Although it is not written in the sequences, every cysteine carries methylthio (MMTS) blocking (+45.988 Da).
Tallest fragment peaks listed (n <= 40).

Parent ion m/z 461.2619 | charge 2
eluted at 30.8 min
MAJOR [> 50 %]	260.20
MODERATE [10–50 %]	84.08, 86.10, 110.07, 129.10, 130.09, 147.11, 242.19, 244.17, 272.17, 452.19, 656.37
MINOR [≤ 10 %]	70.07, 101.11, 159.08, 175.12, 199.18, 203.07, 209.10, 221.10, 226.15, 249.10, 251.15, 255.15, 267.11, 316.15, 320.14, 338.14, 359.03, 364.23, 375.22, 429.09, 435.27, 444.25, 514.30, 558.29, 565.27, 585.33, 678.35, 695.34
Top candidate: ILHAQDPK (99%)
Molecular formula: C41H68N12O12; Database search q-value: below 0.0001; Protein: Mannose-6-phosphate isomerase (PMI40, P29952); Protein positions: 119-126; Taxon: Saccharomyces cerevisiae; Precursor neutral mass: 920.509 Da
Fragment annotation: P immonium = 70.07; K-NH3 immonium = 84.08; L/I immonium = 86.10; K immonium = 101.11; H immonium = 110.07; y1-H2O = 129.10; y1-NH3 = 130.09; y1 = 147.11; a2 = 199.18; y2-H2O = 226.15; y2 = 244.17; b3 = 364.23; b4 = 435.27; int. HAQD = 452.19; y5 = 558.29; b6 = 678.35; y6 = 695.34
Likely co-fragmented peptide: EHAALEPR/2 at m/z 461.74, with y1 = 175.12; b2 = 267.11; y2 = 272.17; b3 = 338.14; y4 = 514.30; y5 = 585.33; y6 = 656.37

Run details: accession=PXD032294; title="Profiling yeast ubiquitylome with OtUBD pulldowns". Species of origin: Saccharomyces cerevisiae. Conditions of this sample: material: whole cell lysate, affinity pulldown eluate; medium: YPD; time: mid-exponential phase. Protease for the digest: trypsin. Instrument for these spectra: Q Exactive.